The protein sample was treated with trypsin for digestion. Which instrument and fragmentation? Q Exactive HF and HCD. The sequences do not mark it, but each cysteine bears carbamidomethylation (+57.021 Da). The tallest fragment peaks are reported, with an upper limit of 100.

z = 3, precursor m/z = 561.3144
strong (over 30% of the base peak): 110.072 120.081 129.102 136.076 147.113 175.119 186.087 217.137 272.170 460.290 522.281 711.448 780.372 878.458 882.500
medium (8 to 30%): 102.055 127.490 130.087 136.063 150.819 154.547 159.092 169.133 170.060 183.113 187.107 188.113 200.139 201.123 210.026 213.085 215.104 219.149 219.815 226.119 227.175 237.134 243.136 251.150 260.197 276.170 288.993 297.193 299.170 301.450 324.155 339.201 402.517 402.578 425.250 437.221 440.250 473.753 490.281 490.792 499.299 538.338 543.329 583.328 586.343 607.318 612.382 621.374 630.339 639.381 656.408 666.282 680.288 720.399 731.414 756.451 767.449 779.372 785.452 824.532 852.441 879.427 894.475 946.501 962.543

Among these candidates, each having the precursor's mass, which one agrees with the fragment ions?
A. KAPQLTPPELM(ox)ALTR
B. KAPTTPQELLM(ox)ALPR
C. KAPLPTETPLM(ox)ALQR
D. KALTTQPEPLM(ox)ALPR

(A)
b and y ions matched to peaks: 14 for A, 4 for B, 3 for C and 3 for D.

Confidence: secure, 99%
Interpreted peaks: 522.281 y9^2, 175.119 y1, 882.500 y8-64, 460.290 y4, 490.281 y9-64^2, 946.501 y8, 639.381 b6, 656.408 y6-64, 621.374 b6-18, 607.318 y5, 102.055 E immonium, 200.139 b2, 785.452 y7-64, 962.543 b9, 473.753 y8^2, 425.250 b4, 538.338 b5, 276.170 y2, 183.113 b2-17, 297.193 b3, 720.399 y6